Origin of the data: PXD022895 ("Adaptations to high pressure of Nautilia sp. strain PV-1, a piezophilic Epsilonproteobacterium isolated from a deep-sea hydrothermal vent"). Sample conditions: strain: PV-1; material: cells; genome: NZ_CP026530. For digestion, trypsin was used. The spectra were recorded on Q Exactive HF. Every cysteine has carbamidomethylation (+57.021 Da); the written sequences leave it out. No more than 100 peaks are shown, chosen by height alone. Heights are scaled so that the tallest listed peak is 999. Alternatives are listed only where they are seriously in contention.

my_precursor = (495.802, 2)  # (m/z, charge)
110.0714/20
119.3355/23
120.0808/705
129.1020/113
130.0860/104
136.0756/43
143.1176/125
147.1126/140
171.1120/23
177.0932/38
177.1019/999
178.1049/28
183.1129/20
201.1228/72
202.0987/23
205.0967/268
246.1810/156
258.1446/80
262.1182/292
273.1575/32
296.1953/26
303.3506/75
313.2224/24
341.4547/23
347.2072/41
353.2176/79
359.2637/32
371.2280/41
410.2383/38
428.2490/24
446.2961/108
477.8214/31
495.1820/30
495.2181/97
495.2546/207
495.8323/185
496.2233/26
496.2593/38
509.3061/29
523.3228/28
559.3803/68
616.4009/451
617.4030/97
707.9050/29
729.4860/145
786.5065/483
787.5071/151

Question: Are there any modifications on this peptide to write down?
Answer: None to report.

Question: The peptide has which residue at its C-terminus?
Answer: Lysine, written K.

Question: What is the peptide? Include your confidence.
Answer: GFGLGLSIVK (confidence 99%)

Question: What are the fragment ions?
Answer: F immonium = 120.0808 | y1-H2O = 129.1020 | y1-NH3 = 130.0860 | GL-CO internal = 143.1176 | y1 = 147.1126 | GL internal = 171.1120 | a2 = 177.1019 | a2 iso1 = 178.1049 | LS-H2O internal = 183.1129 | LS internal = 201.1228 | b2 = 205.0967 | y2 = 246.1810 | GLS internal = 258.1446 | b3 = 262.1182 | y3 = 359.2637 | LGLS internal = 371.2280 | y4 = 446.2961 | y5 = 559.3803 | y6 = 616.4009 | y6 iso1 = 617.4030 | y7 = 729.4860 | y8 = 786.5065 | y8 iso1 = 787.5071

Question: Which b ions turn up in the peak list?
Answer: b2 and b3.

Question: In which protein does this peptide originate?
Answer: histidine kinase (NAMH_0248, B9L7R5, Nautilia profundicola), residues 321 to 330.